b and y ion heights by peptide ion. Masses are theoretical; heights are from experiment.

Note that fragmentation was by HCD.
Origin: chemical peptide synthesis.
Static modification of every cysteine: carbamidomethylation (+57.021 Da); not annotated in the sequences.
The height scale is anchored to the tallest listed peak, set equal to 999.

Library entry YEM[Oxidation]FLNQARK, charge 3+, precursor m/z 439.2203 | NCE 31
m_z:147.113; rel_int:90; ion:y1
m_z:293.113; rel_int:210; ion:b2
m_z:303.214; rel_int:90; ion:y2
m_z:308.680; rel_int:90; ion:y5(2+)
m_z:365.222; rel_int:150; ion:y6(2+)
m_z:374.251; rel_int:290; ion:y3
m_z:438.756; rel_int:270; ion:y7(2+)
m_z:440.149; rel_int:370; ion:b3
m_z:502.310; rel_int:390; ion:y4
m_z:512.274; rel_int:280; ion:y8(2+)
m_z:576.795; rel_int:160; ion:y9(2+)
m_z:587.217; rel_int:140; ion:b4
m_z:616.353; rel_int:999; ion:y5
m_z:700.301; rel_int:10; ion:b5
m_z:729.437; rel_int:460; ion:y6
m_z:876.505; rel_int:370; ion:y7

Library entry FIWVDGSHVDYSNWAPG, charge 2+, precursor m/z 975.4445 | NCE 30
m_z:173.092; rel_int:999; ion:y2
m_z:244.129; rel_int:100; ion:y3
m_z:261.160; rel_int:50; ion:b2
m_z:447.239; rel_int:50; ion:b3
m_z:546.307; rel_int:10; ion:b4
m_z:853.884; rel_int:20; ion:b14(2+)
m_z:942.447; rel_int:40; ion:b8
m_z:1041.515; rel_int:50; ion:b9
m_z:1156.542; rel_int:50; ion:b10
m_z:1319.605; rel_int:40; ion:b11
m_z:1406.638; rel_int:20; ion:b12
m_z:1503.650; rel_int:20; ion:y14
m_z:1520.680; rel_int:80; ion:b13
m_z:1706.760; rel_int:20; ion:b14
m_z:1777.797; rel_int:30; ion:b15

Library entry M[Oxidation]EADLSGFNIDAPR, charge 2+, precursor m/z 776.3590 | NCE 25
m_z:175.119; rel_int:20; ion:y1
m_z:272.172; rel_int:270; ion:y2
m_z:277.085; rel_int:480; ion:b2
m_z:343.209; rel_int:270; ion:y3
m_z:348.122; rel_int:380; ion:b3
m_z:458.236; rel_int:250; ion:y4
m_z:463.149; rel_int:509; ion:b4
m_z:571.320; rel_int:110; ion:y5
m_z:576.233; rel_int:260; ion:b5
m_z:638.320; rel_int:20; ion:y12(2+)
m_z:663.265; rel_int:130; ion:b6
m_z:685.363; rel_int:230; ion:y6
m_z:720.287; rel_int:30; ion:b7
m_z:832.431; rel_int:130; ion:y7
m_z:867.355; rel_int:50; ion:b8
m_z:889.453; rel_int:629; ion:y8
m_z:976.485; rel_int:999; ion:y9
m_z:981.398; rel_int:40; ion:b9
m_z:1089.569; rel_int:310; ion:y10
m_z:1094.482; rel_int:60; ion:b10
m_z:1204.596; rel_int:400; ion:y11
m_z:1209.509; rel_int:40; ion:b11
m_z:1275.633; rel_int:340; ion:y12
m_z:1280.546; rel_int:40; ion:b12
m_z:1404.675; rel_int:30; ion:y13

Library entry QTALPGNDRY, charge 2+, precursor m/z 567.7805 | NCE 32
m_z:230.114; rel_int:120; ion:b2
m_z:301.151; rel_int:80; ion:b3
m_z:338.182; rel_int:70; ion:y2
m_z:361.167; rel_int:150; ion:y6(2+)
m_z:414.235; rel_int:10; ion:b4
m_z:477.244; rel_int:30; ion:b9(2+)
m_z:567.252; rel_int:10; ion:y4
m_z:624.274; rel_int:80; ion:y5
m_z:721.326; rel_int:999; ion:y6
m_z:834.410; rel_int:100; ion:y7
m_z:905.448; rel_int:200; ion:y8
m_z:1006.495; rel_int:40; ion:y9

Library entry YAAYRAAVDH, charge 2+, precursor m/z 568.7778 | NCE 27
m_z:156.077; rel_int:999; ion:y1
m_z:235.108; rel_int:230; ion:b2
m_z:271.104; rel_int:430; ion:y2
m_z:306.145; rel_int:70; ion:b3
m_z:370.172; rel_int:80; ion:y3
m_z:416.209; rel_int:30; ion:y7(2+)
m_z:441.209; rel_int:50; ion:y4
m_z:451.728; rel_int:180; ion:y8(2+)
m_z:487.246; rel_int:190; ion:y9(2+)
m_z:491.243; rel_int:20; ion:b9(2+)
m_z:512.246; rel_int:40; ion:y5
m_z:625.309; rel_int:50; ion:b5
m_z:668.347; rel_int:40; ion:y6
m_z:696.346; rel_int:20; ion:b6
m_z:767.383; rel_int:80; ion:b7
m_z:831.411; rel_int:70; ion:y7
m_z:866.452; rel_int:280; ion:b8
m_z:902.448; rel_int:180; ion:y8
m_z:973.485; rel_int:70; ion:y9
m_z:981.479; rel_int:769; ion:b9